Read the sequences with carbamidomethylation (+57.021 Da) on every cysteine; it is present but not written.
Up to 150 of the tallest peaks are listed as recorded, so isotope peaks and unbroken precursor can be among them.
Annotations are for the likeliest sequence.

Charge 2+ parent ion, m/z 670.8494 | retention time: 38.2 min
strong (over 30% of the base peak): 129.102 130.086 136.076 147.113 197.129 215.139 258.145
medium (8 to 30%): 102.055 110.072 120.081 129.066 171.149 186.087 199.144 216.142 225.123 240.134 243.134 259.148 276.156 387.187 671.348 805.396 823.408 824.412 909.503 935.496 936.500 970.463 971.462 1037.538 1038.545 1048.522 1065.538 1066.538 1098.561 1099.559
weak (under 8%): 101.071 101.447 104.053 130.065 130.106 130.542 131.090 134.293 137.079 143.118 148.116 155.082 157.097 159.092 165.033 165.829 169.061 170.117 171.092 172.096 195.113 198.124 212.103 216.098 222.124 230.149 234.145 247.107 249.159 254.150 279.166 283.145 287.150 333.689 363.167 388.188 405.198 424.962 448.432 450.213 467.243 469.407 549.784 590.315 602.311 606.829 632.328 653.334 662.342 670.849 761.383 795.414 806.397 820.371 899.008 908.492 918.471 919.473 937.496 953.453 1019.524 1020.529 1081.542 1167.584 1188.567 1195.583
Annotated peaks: y1 +K = 147.113, y2 +E = 276.156, y3 +E = 405.198, y5 +NL = 632.328, y7 +FR = 935.496, y8 +Y = 1098.561, y8^2 = 549.784, b2 +EI = 243.134, b6 = 823.408, b7 +L = 936.500, b8 +E = 1065.538, y1-H2O = 129.102, y1-NH3 = 130.086, y2-H2O = 258.145, y3-H2O = 387.187, y8-NH3 = 1081.542, b2-H2O = 225.123, b6-H2O = 805.396, b8-NH3 = 1048.522, a1 = 102.055, a2 = 215.139, a6 = 795.414, a8 = 1037.538, precursor^2 = 670.849, internal-YFR = 467.243, imm. F = 120.081, imm. Y = 136.076, y1-H2O isotope = 130.106, y1-NH3 isotope = 131.090, imm. Y isotope = 137.079, y1 isotope = 148.116, a2 isotope = 216.142, y2-H2O isotope = 259.148, y3-H2O isotope = 388.188, b6-H2O isotope = 806.397, b6 isotope = 824.412, b7 isotope = 937.496, a8 isotope = 1038.545, b8 isotope = 1066.538, y8 isotope = 1099.559
Call: EIYFRNLEEK (prob. 99%)
Modifications: none
Chemical formula: C61H93N15O19
Calculated monoisotopic mass: 1339.6772 Da
Precursor mass error: +5.2 ppm
Bonds covered: 7 of 9
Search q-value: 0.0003
Source protein: Pentatricopeptide repeat-containing protein 2, mitochondrial (Ptcd2, Q8R3K3)
Order taken from the database: E1-I2, F4-R5

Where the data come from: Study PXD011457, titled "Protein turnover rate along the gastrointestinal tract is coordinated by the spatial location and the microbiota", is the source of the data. The biological source of the sample is Mus musculus. Sample details: fraction: SAX fraction pH 3. For digestion, trypsin was used. Tandem mass spectra were obtained by HCD.